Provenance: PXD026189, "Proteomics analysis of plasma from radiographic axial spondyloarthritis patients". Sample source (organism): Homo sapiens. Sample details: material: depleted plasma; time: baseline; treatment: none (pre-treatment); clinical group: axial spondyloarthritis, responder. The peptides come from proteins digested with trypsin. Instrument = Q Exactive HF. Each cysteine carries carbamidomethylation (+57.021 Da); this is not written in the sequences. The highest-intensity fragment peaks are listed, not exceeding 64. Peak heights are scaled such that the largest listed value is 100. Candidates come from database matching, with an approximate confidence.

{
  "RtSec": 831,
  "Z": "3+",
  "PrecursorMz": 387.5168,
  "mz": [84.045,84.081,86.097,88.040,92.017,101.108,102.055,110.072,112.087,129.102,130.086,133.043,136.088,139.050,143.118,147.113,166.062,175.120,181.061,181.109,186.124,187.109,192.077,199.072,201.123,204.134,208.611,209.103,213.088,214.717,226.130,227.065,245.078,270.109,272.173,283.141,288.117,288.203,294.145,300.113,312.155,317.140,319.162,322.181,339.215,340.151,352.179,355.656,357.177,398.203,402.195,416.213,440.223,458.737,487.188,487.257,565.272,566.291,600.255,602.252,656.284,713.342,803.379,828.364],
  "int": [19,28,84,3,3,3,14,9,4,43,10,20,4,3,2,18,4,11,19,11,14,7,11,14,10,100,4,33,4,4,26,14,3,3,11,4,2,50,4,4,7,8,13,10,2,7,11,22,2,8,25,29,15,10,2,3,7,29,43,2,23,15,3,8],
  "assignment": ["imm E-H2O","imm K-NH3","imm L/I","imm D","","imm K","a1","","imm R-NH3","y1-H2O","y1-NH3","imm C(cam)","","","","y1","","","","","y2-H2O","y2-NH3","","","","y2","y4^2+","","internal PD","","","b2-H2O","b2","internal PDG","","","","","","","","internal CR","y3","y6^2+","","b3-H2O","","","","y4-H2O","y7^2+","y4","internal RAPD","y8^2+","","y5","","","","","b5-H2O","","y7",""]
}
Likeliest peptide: EDLCRAPDGK (firm, 99%)
Formula: C46H77N15O18S; Calculated mass: 1159.5292 Da; Bond coverage: 8 of 9; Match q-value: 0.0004; Protein's organism: Homo sapiens; Precursor neutral mass: 1159.529 Da; Specificity: one end was not made by the enzyme; Order taken from the database: E1-D2